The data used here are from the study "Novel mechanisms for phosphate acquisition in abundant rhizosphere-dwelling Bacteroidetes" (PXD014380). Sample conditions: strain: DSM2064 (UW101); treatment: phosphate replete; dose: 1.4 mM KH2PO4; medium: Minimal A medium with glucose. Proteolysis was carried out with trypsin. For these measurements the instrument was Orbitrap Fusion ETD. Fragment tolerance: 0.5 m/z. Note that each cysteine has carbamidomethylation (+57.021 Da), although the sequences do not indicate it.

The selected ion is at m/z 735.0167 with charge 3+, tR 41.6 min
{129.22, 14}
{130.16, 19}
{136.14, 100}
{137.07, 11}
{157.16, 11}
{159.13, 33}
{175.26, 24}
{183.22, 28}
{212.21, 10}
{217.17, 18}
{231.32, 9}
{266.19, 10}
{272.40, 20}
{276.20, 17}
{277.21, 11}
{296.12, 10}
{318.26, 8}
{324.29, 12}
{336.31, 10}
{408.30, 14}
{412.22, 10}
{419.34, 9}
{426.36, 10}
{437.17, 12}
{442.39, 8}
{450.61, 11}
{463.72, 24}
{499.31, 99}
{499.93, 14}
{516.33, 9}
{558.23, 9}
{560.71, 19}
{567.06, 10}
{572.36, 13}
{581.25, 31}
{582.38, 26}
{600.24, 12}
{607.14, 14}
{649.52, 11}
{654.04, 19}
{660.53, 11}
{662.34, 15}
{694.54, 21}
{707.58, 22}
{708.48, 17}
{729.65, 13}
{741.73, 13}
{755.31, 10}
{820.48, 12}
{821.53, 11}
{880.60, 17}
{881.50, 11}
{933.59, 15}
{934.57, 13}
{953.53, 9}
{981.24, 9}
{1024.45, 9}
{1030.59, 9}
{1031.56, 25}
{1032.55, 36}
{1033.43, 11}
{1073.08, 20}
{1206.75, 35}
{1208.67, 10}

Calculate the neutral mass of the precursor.
2202.028 Da; that is (m/z − 1.00728) times 3.

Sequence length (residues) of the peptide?
The peptide is 16 residues long.

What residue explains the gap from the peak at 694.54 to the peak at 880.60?
Gap: 186.06 | Match: tryptophan (W) | Residue mass: 186.08

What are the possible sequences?
RYNRYEDYYWIGVSYR
Confidence: 99%

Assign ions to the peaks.
129.22 [a1+]; 136.14 [imm Y]; 159.13 [imm W]; 175.26 [y1+]; 408.30 [y3-NH3+]; 499.31 [b7++]; 581.25 [b8++ or y5+]; 662.34 [b9++]; 694.54 [y6+]; 880.60 [y7+]; 881.50 [y7+ isotope]; 933.59 [b14++ or y14-H2O++]; 1206.75 [y9+]